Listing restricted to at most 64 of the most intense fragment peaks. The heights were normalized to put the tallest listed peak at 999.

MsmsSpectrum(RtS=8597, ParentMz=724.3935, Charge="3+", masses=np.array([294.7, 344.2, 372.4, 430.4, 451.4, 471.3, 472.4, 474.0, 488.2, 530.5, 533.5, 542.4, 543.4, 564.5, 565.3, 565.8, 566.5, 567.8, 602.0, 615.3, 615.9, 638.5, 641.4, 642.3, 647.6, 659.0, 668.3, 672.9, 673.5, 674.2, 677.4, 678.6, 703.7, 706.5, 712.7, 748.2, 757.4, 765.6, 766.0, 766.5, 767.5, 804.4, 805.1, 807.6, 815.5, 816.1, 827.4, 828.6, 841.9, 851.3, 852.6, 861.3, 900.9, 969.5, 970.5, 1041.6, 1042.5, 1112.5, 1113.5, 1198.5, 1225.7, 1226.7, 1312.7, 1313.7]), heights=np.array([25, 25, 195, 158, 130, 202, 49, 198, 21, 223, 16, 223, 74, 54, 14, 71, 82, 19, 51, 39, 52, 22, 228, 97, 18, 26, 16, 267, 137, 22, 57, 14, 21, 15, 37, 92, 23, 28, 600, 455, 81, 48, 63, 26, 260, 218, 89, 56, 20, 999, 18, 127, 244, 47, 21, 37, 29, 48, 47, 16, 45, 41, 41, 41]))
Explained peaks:
y1	451.4
y5++	430.4
y6++	474.0
y7++	530.5
y10++	672.9
y11++	766.0
y12++	815.5
y13++	851.3
y14++	900.9
b3	372.4
b4	471.3
b5	542.4
b6	641.4
b7	827.4
b9	1041.6
b10	1112.5
b11	1225.7
b12	1312.7
b16++	861.3
b4 13C	472.4
b5 13C	543.4
b6 13C	642.3
b7 13C	828.6
b9 13C	1042.5
b11 13C	1226.7
b12 13C	1313.7
First choice: [Acetyl]-TDLVAVWDVALSDGVHK[TMTpro]
Confidence in the match: secure
Modifications: acetylation on the N-terminus and a TMTpro tag on K17
Elemental formula: C92[13C]7H156N22[15N]2O30
Theoretical neutral mass: 2170.1595 Da
Mass error: -0.4 ppm
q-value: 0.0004
Protein's organism: Mus musculus
Residues whose order the peaks leave open: T1-L3, D8-V9, D13-H16

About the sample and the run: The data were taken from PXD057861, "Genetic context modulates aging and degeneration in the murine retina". Species sampled: Mus musculus. Recorded for this sample: material: retina; mixed conditions: nine mouse strains at 4, 12 and 18 months, both sexes, plus pooled carrier channel. The proteins were cleaved with trypsin. The measurements used Orbitrap Eclipse as the mass spectrometer and CID for fragmentation. Low-resolution MS/MS; allow 0.5 m/z on fragment masses.